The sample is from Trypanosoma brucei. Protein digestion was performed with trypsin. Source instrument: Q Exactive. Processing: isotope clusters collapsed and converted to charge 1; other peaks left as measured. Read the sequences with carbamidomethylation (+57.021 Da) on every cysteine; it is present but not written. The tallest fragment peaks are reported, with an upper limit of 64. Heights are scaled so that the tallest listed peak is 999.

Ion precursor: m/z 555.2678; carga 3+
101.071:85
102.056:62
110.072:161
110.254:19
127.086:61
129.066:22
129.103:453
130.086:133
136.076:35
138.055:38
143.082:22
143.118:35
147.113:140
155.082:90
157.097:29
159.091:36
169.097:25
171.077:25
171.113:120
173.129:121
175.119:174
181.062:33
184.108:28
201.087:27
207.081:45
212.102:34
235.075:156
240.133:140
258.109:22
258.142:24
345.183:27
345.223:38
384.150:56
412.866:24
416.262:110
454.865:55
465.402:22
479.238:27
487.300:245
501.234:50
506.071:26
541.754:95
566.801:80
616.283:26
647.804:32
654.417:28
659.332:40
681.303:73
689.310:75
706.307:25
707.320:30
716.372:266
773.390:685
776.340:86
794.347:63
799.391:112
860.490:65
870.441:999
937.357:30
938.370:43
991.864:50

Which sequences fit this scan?
KESSSSTSPGGGDAAAVR [0.99]

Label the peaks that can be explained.
y(1) 175.12 | y(3) 345.22 | y(4) 416.26 | y(5) 487.30 | y(8) 716.37 | y(9) 773.39 | y(10) 870.44 | y(11)(2+) 479.24 | b(2) 258.14 | b(3) 345.18 | b(7) 707.32 | b(8) 794.35 | b(2)-H2O 240.13 | b(5)-H2O 501.23 | b(7)-H2O 689.31 | b(8)-H2O 776.34 | PG-CO internal 127.09 | AA internal 143.08 | AV-CO internal 143.12 | PG internal 155.08 | AV internal 171.11 | PGG internal 212.10 | DAA internal 258.11 | PGGGD internal 384.15 | imm E 102.06

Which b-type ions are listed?
b2, b3, b7 and b8.

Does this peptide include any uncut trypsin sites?
Cleavage did not occur after K1; the total is 1.

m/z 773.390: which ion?
The peak at m/z 773.390 is y(9): the last 9 residues (GGGDAAAVR), charge 1+.

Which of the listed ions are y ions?
y1, y3, y4, y5, y8, y9, y10 and y11.